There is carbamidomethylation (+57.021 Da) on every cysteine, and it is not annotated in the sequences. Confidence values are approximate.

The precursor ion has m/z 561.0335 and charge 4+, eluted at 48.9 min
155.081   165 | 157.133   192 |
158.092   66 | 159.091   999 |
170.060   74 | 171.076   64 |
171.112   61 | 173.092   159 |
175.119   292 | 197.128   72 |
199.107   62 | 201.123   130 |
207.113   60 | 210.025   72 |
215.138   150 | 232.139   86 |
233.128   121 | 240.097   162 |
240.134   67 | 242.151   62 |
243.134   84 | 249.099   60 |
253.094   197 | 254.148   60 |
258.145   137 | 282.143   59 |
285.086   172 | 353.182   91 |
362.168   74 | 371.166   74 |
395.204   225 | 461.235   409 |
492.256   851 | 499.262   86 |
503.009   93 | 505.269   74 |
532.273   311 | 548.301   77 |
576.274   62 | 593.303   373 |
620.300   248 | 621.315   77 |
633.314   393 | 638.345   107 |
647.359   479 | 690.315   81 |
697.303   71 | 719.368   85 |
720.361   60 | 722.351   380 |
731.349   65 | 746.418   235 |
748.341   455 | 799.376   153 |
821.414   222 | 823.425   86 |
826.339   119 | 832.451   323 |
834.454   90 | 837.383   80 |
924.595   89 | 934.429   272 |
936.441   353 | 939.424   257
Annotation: y1 +R (175.119); y2 +G (232.139); y3 +Y (395.204); y4 +P (492.256); y5 +T (593.303); y6 +E (722.351); y7 +V (821.414); y8 +D (936.441); y1-NH3 (158.092); y5-NH3 (576.274); b3-H2O (282.143); a2 (173.092); int. TPY (362.168)
Likeliest peptide: EAVQQLEIKEHDVETPYGR
How sure: 90%
Molecular formula: C97H153N27O34
Theoretical neutral mass: 2240.1073 Da
Mass error: -1.1 ppm
Intensity explained: 28%
Cleavages seen: 8 of 18
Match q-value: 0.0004
Observed mass: 2240.105 Da
Stretches of unproven order: E1-H11

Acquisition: Sample details: organism: Carassius carassius. Digestion was done with trypsin. The peptides were measured on Q Exactive.